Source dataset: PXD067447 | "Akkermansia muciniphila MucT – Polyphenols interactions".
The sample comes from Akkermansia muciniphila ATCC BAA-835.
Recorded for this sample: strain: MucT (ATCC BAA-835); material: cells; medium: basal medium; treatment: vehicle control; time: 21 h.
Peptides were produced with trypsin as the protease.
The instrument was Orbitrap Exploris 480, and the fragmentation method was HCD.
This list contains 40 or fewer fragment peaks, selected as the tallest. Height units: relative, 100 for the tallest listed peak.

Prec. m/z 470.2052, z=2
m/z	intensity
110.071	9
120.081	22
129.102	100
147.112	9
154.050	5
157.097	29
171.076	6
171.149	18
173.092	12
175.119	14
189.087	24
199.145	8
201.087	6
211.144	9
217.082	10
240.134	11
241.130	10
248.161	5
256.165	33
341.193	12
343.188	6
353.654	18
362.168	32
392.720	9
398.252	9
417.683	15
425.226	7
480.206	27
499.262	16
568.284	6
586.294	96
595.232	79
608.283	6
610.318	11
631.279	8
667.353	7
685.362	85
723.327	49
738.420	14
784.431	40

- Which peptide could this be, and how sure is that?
    SEKDCMAR [almost certain]

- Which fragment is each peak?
  - 175.119: y_1
- 480.206: y_4
- 595.232: y_5
- 723.327: y_6
- 362.168: y_6^2
- 217.082: b_2
- 353.654: y_6-NH3^2
- 417.683: y_7-H2O^2
- 189.087: a_2

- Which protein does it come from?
  Tetratricopeptide repeat protein (Amuc_1443, B2UKZ2), residues 179 to 186.